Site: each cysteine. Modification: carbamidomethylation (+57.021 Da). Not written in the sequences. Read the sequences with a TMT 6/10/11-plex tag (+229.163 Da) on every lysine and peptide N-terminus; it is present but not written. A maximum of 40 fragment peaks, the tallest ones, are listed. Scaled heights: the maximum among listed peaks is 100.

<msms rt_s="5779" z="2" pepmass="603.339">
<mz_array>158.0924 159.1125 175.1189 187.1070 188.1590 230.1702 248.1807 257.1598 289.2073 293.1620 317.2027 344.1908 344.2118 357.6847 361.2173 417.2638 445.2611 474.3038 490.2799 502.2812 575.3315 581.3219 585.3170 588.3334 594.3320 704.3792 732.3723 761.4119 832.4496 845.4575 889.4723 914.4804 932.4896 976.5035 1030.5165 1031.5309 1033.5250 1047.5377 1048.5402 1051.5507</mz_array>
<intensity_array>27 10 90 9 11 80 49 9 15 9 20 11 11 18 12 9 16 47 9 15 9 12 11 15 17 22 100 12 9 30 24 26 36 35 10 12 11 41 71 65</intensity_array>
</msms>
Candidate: SGAGTELSVR
Match confidence: very strong, 99%
Monoisotopic mass: 1204.6615 Da; Backbone bonds with an ion: 8 of 9; Measured neutral mass: 1204.663 Da; Residues whose order the peaks leave open: T5-E6
Assignments: y1-NH3 = 158.0924; internal SV-CO = 159.1125; y1 = 175.1189; internal SV = 187.1070; tag ion = 230.1702; y2-NH3 = 257.1598; a1 = 289.2073; b1 = 317.2027; y3-NH3 = 344.1908; y3 = 361.2173; a3 = 417.2638; b3 = 445.2611; y4 = 474.3038; b4 = 502.2812; b5-H2O = 585.3170; precursor-H2O 2+ = 594.3320; a6 = 704.3792; b6 = 732.3723; y7 = 761.4119; y8 = 832.4496; b7 = 845.4575; y9 = 889.4723; b8-H2O = 914.4804; b8 = 932.4896

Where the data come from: Biological source: Homo sapiens. Experimental condition: material: lung tissue; clinical group: never-smoker lung adenocarcinoma without EGFR or ALK alteration; extract: tryptic peptides, high-pH reversed-phase fraction, global proteome; fraction: 24. Proteolysis: trypsin. Tandem mass spectra were obtained on Q Exactive by means of HCD fragmentation.